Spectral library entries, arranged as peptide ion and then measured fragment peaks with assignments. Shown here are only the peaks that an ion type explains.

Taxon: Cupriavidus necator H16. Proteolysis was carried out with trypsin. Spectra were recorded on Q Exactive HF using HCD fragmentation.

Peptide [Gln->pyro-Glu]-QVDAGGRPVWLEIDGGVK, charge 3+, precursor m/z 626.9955
* 130.086 ... 16 [y1-NH3]
* 147.113 ... 27 [y1]
* 159.092 ... 48 [Imm-W]
* 183.113 ... 34 [a2]
* 197.129 ... 12 [int PV]
* 211.108 ... 25 [b2]
* 215.139 ... 10 [int LE-CO]
* 243.134 ... 13 [int LE]
* 246.182 ... 12 [y2]
* 326.135 ... 57 [b3]
* 360.224 ... 36 [y4]
* 369.178 ... 9 [a4]
* 397.172 ... 11 [b4]
* 475.251 ... 25 [y5]
* 588.335 ... 39 [y6]
* 667.316 ... 15 [b7]
* 713.396 ... 21 [y13(2+)]
* 717.379 ... 67 [y7]
* 741.907 ... 100 [y14(2+)]
* 777.428 ... 24 [y15(2+)]
* 830.466 ... 42 [y8]
* 834.940 ... 15 [y16(2+)]
* 835.441 ... 29 [a9]
* 863.438 ... 47 [b9]
* 1016.543 ... 13 [y9]
* 1049.517 ... 41 [b10]
How sure: 99%

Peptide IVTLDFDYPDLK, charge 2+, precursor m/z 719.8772
* 120.081 ... 43 [Imm-F]
* 129.102 ... 18 [y1-H2O]
* 130.086 ... 8 [y1-NH3]
* 136.076 ... 19 [Imm-Y]
* 147.113 ... 15 [y1]
* 173.129 ... 6 [int VT-CO]
* 185.165 ... 100 [a2]
* 187.144 ... 37 [int TL-CO]
* 197.129 ... 12 [int TL-H2O]
* 201.124 ... 14 [int VT]
* 213.160 ... 57 [b2]
* 215.139 ... 17 [int TL]
* 229.119 ... 7 [int LD]
* 260.197 ... 23 [y2]
* 296.197 ... 20 [b3-H2O]
* 314.207 ... 23 [b3]
* 326.171 ... 7 [int PDL]
* 330.165 ... 12 [int TLD]
* 472.277 ... 57 [y4]
* 635.341 ... 32 [y5]
* 750.368 ... 13 [y6]
* 897.435 ... 21 [y7]
* 1012.463 ... 45 [y8]
* 1125.547 ... 16 [y9]
* 1226.595 ... 42 [y10]
How sure: 99%

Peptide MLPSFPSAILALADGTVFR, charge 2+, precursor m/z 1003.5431
* 157.097 ... 4 [int PS-CO]
* 167.082 ... 14 [int PS-H2O]
* 175.119 ... 3 [y1]
* 185.092 ... 15 [int PS]
* 217.137 ... 16 [a2]
* 238.118 ... 2 [int PSA-H2O]
* 245.132 ... 11 [b2]
* 256.129 ... 4 [int PSA]
* 314.150 ... 37 [int PSF-H2O]
* 322.188 ... 2 [y2]
* 332.161 ... 15 [int PSF]
* 342.185 ... 3 [b3]
* 369.213 ... 7 [int PSAI]
* 411.206 ... 4 [b4-H2O]
* 421.255 ... 2 [y3]
* 429.215 ... 3 [b4]
* 482.298 ... 4 [int PSAIL]
* 548.288 ... 5 [a5]
* 553.335 ... 4 [int PSAILA]
* 558.275 ... 6 [b5-H2O]
* 576.285 ... 4 [b5]
* 579.325 ... 25 [y5]
* 587.281 ... 5 [int PSFPSA]
* 694.352 ... 8 [y6]
* 715.903 ... 6 [y14(2+)]
* 765.389 ... 16 [y7]
* 789.440 ... 5 [y15(2+)]
* 789.939 ... 6 [y15(2+) iso1]
* 878.473 ... 16 [y8]
* 881.480 ... 14 [y17(2+)]
* 949.510 ... 25 [y9]
* 1062.595 ... 31 [y10]
* 1175.679 ... 17 [y11]
* 1246.717 ... 6 [y12]
* 1333.750 ... 9 [y13]
* 1412.788 ... 2 [y14-H2O]
* 1430.801 ... 100 [y14]
* 1577.870 ... 6 [y15]
* 1664.903 ... 5 [y16]
* 1761.956 ... 10 [y17]
How sure: 99%

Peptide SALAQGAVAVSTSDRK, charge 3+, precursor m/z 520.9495
* 131.082 ... 86 [a2]
* 157.134 ... 29 [int AL-CO]
* 159.077 ... 69 [b2]
* 185.129 ... 19 [int AL]
* 186.087 ... 9 [int QG]
* 200.103 ... 23 [int AQ]
* 228.134 ... 21 [int GAV]
* 257.124 ... 30 [int AQG]
* 272.161 ... 50 [b3]
* 299.171 ... 20 [int GAVA]
* 303.214 ... 20 [y2]
* 328.162 ... 13 [int AQGA]
* 343.198 ... 9 [b4]
* 347.180 ... 7 [y6(2+)]
* 370.207 ... 8 [int LAQG]
* 432.232 ... 12 [y8(2+)]
* 481.768 ... 9 [y9(2+)]
* 505.273 ... 15 [y4]
* 545.797 ... 38 [y11(2+)]
* 600.821 ... 26 [y12-H2O(2+)]
* 601.315 ... 40 [y12-NH3(2+)]
* 606.322 ... 21 [y5]
* 609.826 ... 35 [y12(2+)]
* 645.344 ... 59 [y13(2+)]
* 693.352 ... 100 [y6]
* 701.886 ... 21 [y14(2+)]
* 792.422 ... 64 [y7]
* 863.459 ... 93 [y8]
* 962.526 ... 39 [y9]
* 1033.564 ... 9 [y10]
* 1090.587 ... 40 [y11]
How sure: 99%

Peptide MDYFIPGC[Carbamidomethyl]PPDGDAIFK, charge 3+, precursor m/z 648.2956
* 136.076 ... 39 [Imm-Y]
* 147.113 ... 16 [y1]
* 155.081 ... 19 [int PG]
* 247.075 ... 21 [b2]
* 279.098 ... 9 [int DY]
* 283.144 ... 12 [int YF-CO]
* 294.181 ... 21 [y2]
* 310.140 ... 7 [int PPD]
* 311.139 ... 14 [int YF]
* 315.112 ... 59 [int PGC[Carbamidomethyl]]
* 410.138 ... 48 [b3]
* 426.166 ... 19 [int DYF]
* 431.719 ... 23 [y8(2+)]
* 456.172 ... 6 [int PDGDA]
* 478.302 ... 10 [y4]
* 480.245 ... 99 [y9(2+)]
* 482.188 ... 11 [int PPDGD]
* 529.211 ... 22 [a4]
* 539.250 ... 13 [int DYFI]
* 553.225 ... 11 [int PPDGDA]
* 557.207 ... 25 [b4]
* 569.257 ... 7 [int PDGDAI]
* 637.298 ... 15 [y12(2+)]
* 642.293 ... 12 [precursor-H2O(3+)]
* 670.289 ... 16 [b5]
* 765.379 ... 13 [y7]
* 862.430 ... 62 [y8]
* 941.473 ... 7 [y9-H2O]
* 959.483 ... 100 [y9]
How sure: 99%